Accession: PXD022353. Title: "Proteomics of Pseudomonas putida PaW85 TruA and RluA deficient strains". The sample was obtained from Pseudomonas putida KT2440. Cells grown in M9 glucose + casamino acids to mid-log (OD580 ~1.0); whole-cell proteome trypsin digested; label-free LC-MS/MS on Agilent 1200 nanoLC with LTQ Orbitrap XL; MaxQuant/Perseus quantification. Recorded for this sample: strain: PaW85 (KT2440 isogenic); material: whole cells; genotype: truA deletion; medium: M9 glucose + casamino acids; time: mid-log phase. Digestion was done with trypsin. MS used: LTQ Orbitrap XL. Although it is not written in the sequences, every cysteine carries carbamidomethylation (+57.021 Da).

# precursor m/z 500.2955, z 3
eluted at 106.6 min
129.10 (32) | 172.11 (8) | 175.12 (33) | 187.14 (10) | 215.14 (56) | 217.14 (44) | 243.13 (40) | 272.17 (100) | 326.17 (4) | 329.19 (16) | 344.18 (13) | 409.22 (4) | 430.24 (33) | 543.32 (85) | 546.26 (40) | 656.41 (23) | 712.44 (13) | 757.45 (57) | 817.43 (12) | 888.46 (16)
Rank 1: MAKVIAQITASLPR [90%]
Elemental formula: C66H119N19O18S
Precursor error: -3.6 ppm
Backbone bonds with an ion: 4 of 13
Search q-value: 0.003
Protein match: Uncharacterized protein (BL240_10000, A0A1L5PNL7)
Protein positions: 1-14
Protein's organism: Pseudomonas putida
Observed mass: 1497.865 Da
Annotation:
175.12	y1
272.17	y2
757.45	y7
543.32	b5
187.14	int. IT-CO
215.14	int. IT